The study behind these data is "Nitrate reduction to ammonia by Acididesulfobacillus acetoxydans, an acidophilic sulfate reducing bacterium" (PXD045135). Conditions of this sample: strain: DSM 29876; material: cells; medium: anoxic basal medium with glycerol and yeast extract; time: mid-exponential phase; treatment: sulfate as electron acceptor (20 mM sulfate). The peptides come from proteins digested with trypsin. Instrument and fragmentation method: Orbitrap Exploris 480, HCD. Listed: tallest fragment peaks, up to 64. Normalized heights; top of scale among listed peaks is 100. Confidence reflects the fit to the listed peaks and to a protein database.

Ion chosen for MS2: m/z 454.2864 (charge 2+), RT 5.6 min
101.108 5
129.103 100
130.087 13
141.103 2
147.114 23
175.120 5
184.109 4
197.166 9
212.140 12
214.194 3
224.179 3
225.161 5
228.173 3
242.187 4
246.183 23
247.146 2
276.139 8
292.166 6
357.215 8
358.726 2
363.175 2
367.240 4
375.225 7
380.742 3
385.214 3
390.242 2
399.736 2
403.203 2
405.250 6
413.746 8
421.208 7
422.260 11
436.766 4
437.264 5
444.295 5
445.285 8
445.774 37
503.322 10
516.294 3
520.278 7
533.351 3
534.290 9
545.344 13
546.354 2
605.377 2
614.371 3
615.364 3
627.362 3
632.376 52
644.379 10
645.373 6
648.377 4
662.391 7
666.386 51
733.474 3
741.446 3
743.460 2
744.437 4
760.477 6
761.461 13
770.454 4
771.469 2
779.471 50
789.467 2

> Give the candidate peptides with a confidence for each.
KLYKEVK
Probability correct: 99%

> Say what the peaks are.
147.114 is y(1); 246.183 is y(2); 375.225 is y(3); 503.322 is y(4); 666.386 is y(5); 779.471 is y(6); 390.242 is y(6) 2+; 242.187 is b(2); 405.250 is b(3); 533.351 is b(4); 662.391 is b(5); 761.461 is b(6); 129.103 is y(1)-H2O; 130.087 is y(1)-NH3; 228.173 is y(2)-H2O; 357.215 is y(3)-H2O; 648.377 is y(5)-H2O; 224.179 is b(2)-H2O; 225.161 is b(2)-NH3; 644.379 is b(5)-H2O; 744.437 is b(6)-NH3; 101.108 is a(1); 214.194 is a(2); 445.285 is prec-H2O 2+; 445.774 is prec-NH3 2+; 292.166 is int(YK); 421.208 is int(YKE); 520.278 is int(YKEV)

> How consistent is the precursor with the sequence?
The error is +4.8 ppm relative to the theoretical m/z of 454.2842.